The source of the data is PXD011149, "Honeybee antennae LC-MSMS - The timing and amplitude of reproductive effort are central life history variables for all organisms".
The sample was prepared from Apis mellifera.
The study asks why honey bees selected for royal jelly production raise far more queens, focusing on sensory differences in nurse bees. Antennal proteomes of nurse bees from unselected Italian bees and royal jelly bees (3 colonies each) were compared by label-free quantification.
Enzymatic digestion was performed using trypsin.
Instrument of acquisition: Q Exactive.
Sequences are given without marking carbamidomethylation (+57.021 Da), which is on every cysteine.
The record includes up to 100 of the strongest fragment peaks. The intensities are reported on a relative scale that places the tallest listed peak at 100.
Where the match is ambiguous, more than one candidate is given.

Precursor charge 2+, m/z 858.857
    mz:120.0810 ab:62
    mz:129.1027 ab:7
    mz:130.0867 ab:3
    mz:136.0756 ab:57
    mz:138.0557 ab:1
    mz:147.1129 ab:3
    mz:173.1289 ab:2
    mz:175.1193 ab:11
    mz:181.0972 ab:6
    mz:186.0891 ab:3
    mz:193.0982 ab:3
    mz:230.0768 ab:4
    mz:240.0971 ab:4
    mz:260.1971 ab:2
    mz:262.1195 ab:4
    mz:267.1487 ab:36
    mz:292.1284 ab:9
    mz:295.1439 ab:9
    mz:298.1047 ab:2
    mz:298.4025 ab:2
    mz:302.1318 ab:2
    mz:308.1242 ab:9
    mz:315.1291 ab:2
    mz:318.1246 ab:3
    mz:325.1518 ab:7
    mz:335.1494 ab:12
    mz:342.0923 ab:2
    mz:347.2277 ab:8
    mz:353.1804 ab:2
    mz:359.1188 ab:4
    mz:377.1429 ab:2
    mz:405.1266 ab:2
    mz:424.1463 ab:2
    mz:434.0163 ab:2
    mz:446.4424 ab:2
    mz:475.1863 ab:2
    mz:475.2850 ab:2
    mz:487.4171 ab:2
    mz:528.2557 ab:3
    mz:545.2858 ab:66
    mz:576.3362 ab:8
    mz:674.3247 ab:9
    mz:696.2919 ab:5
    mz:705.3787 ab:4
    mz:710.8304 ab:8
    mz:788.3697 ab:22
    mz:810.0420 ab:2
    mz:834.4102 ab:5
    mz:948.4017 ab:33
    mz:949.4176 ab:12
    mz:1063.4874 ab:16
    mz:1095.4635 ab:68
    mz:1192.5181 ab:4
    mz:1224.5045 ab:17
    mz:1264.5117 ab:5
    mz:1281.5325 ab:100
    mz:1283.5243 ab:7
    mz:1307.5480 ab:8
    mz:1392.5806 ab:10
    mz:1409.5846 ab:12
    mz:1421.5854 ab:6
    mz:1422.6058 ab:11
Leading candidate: SGYQGEFCNEPICR
Reliability: 99%
Elemental formula: C71H105N21O25S2
Calculated monoisotopic mass: 1715.7032 Da
Backbone bonds with an ion: 10 of 13
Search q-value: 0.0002
Measured neutral mass: 1715.699 Da
Annotation: 120.0810 = imm(F), 136.0756 = imm(Y), 175.1193 = y1, 292.1284 = int. YQ, 308.1242 = b3, 315.1291 = int. QGE, 318.1246 = y2-NH3, 335.1494 = y2, 475.1863 = b5-H2O, 528.2557 = y4-NH3, 545.2858 = y4, 674.3247 = y5, 696.2919 = y11-H2O²⁺, 788.3697 = y6, 948.4017 = y7, 1095.4635 = y8, 1224.5045 = y9, 1264.5117 = y10-NH3, 1281.5325 = y10, 1392.5806 = y11-NH3, 1409.5846 = y11